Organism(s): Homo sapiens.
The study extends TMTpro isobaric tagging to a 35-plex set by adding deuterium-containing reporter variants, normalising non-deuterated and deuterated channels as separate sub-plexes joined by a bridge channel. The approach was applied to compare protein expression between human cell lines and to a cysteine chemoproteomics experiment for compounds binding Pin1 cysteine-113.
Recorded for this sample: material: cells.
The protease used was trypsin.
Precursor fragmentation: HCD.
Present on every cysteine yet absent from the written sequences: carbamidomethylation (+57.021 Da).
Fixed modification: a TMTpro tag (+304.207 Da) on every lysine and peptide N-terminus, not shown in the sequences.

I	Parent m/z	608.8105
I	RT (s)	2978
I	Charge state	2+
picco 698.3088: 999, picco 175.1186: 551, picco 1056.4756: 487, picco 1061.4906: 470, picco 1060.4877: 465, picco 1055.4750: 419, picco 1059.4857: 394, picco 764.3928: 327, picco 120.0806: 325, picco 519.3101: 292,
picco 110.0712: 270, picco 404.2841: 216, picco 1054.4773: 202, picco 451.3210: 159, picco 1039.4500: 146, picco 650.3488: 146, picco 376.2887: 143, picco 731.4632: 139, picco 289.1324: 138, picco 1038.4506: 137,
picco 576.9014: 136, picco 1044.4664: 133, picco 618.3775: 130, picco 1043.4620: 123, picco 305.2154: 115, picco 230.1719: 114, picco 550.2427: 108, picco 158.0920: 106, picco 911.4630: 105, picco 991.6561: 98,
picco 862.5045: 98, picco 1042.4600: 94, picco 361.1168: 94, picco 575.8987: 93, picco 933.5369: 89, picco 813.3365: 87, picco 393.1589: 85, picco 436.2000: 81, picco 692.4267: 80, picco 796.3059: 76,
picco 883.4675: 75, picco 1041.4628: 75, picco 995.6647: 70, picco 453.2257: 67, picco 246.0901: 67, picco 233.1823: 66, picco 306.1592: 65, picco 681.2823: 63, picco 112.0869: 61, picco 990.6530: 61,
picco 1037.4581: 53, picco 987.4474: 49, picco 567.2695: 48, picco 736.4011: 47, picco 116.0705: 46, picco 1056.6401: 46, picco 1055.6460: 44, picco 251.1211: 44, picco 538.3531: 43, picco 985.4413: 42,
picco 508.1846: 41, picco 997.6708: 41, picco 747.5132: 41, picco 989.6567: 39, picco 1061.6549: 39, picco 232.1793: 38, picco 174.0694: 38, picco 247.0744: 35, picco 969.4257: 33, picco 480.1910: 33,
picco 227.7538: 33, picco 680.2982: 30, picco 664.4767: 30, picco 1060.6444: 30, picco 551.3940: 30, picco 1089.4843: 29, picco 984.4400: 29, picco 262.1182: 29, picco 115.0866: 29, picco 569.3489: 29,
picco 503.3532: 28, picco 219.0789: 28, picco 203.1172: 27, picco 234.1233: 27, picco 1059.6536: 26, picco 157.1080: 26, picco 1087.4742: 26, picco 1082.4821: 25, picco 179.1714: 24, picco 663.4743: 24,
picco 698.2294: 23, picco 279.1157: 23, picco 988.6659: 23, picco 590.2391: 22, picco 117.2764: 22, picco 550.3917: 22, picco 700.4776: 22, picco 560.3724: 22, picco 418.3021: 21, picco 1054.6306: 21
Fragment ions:
- y1, 175.1186
- y2, 306.1592
- y3, 453.2257
- y4, 567.2695
- y5, 698.3088
- y6, 813.3365
- b1, 404.2841
- b2, 519.3101
- b3, 650.3488
- b4, 764.3928
- b5, 911.4630
- y1-H2O, 157.1080
- y1-NH3, 158.0920
- y2-NH3, 289.1324
- y3-NH3, 436.2000
- y4-NH3, 550.2427
- y5-NH3, 681.2823
- y6-NH3, 796.3059
- a1, 376.2887
- a4, 736.4011
- a5, 883.4675
- DMN internal, 361.1168
- MNF internal, 393.1589
- DMNF internal, 508.1846
- imm R-NH3, 112.0869
- imm F, 120.0806
- tag ion, 305.2154
Potential peptides: {"VDMNFMR": "confident"}
Elemental formula: C46[13C]7H86N12[15N]2O14S2; Calculated monoisotopic mass: 1215.6065 Da; Mass error: -0.0 ppm; Intensity explained: 42%; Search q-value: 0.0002; From protein: Sodium bicarbonate cotransporter 3 (SLC4A7, Q9Y6M7); Residues: 414-420; Measured neutral mass: 1215.606 Da; Order not fixed by the main ion series: none